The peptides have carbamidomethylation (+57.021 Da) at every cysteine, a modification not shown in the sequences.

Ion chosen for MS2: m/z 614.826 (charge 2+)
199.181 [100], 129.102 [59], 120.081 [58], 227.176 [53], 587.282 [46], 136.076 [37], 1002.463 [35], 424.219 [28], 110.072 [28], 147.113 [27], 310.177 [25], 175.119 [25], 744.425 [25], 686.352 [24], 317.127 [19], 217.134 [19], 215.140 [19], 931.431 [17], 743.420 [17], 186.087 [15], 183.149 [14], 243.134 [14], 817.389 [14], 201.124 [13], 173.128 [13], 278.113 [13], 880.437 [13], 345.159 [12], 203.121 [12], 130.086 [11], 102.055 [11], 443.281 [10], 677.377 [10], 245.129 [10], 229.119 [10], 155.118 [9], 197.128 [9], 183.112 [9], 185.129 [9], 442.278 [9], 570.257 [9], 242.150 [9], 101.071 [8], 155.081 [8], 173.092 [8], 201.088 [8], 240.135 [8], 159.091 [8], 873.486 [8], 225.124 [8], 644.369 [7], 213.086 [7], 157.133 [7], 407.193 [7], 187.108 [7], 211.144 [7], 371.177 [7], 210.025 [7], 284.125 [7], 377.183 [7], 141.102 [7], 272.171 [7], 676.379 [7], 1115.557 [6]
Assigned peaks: 129.102: y1-18 | 130.086: y1-17 | 136.076: Y immonium | 147.113: y1 | 157.133: LA-28 internal | 185.129: LA internal | 186.087: AN internal | 199.181: a2 | 227.176: b2 | 278.113: YN internal | 310.177: y2 | 317.127: ANM internal | 345.159: NMV internal | 377.183: VYN internal | 407.193: y3-17 | 424.219: y3 | 570.257: y4-17 | 587.282: y4 | 686.352: y5 | 817.389: y6 | 931.431: y7 | 1002.463: y8 | 1115.557: y9
Call: LLANMVYNYK
Est. probability: 99%
Modifications: none
Elemental formula: C57H89N13O15S
Monoisotopic mass: 1227.6322 Da
Cleavages seen: 9 of 9
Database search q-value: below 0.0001
Measured neutral mass: 1227.637 Da
Residues the ladder does not order: none

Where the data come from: Derived from Dreissena rostriformis bugensis. Conditions of this sample: material: digestive gland. The protease here was trypsin. Instrument = Q Exactive HF-X.